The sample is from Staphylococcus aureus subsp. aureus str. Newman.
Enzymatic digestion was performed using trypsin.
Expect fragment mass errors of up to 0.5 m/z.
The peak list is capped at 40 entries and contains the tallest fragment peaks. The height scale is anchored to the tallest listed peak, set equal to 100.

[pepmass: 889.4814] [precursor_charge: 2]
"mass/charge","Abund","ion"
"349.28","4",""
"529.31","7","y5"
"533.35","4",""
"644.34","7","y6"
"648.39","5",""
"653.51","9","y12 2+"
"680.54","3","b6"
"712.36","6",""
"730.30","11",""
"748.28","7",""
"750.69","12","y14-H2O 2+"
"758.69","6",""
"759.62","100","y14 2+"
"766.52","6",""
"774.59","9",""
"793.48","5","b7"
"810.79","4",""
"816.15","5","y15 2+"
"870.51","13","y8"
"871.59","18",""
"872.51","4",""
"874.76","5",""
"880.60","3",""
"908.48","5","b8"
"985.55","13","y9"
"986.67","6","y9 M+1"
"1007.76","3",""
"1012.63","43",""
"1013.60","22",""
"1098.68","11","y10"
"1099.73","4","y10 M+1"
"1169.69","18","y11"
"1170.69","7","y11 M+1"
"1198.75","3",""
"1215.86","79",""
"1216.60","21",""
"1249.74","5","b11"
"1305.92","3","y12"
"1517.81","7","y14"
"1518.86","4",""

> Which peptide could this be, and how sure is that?
#1 FLPDK(+8.01)AIDLIDEASSK(+8.01) [99%]

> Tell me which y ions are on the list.
y5, y6, y8, y9, y10, y11, y12, y14 and y15.

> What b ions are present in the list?
b6, b7, b8 and b11.

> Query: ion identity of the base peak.
m/z 759.62 is y14 2+: the last 14 residues (PDKAIDLIDEASSK), charge 2+.